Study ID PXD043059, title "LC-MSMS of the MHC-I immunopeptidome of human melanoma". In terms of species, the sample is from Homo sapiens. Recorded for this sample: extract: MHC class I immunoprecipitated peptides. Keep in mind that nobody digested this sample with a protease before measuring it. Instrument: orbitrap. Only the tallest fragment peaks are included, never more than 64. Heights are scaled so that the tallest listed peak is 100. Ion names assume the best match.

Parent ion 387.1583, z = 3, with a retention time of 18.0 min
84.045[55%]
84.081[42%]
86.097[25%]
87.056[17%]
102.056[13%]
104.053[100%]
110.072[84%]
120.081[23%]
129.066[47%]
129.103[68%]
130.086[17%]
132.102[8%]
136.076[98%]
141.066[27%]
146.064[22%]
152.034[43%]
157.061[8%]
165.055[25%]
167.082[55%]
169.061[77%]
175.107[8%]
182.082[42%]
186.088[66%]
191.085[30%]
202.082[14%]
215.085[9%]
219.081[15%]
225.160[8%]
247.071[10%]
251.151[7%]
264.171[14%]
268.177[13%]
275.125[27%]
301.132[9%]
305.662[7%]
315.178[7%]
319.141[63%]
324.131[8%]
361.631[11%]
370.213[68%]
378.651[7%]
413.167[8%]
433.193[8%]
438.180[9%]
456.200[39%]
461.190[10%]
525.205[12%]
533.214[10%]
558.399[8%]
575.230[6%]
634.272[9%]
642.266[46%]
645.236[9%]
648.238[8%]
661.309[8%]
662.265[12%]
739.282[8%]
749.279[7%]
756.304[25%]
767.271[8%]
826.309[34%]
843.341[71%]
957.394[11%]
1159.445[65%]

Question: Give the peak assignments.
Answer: 182.082 is y(1) +Y; 319.141 is y(2) +H; 456.200 is y(3) +H; 642.266 is y(5) +GE; 756.304 is y(6) +N; 843.341 is y(7) +S; 186.088 is b(2) +GQ; 575.230 is b(6); 301.132 is y(2)-H2O; 739.282 is y(6)-NH3; 826.309 is y(7)-NH3; 413.167 is y(7)-H2O^2+; 169.061 is b(2)-NH3; 191.085 is internal-MS-CO; 202.082 is internal-SN; 219.081 is internal-MS; 275.125 is internal-HH; 324.131 is internal-GEH; 461.190 is internal-GEHH; 84.045 is immonium E-H2O; 87.056 is immonium N; 102.056 is immonium E; 104.053 is immonium M; 110.072 is immonium H; 136.076 is immonium Y

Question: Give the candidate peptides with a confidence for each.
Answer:
1) GQMSNGEHHY [99%]

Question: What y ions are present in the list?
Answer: y1, y2, y3, y5, y6 and y7.

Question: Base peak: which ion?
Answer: The peak at m/z 104.053 is assigned to immonium M, which represents the immonium ion of methionine.

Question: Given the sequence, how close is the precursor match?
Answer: Compared with the calculated m/z (387.1577), the error amounts to +1.6 ppm.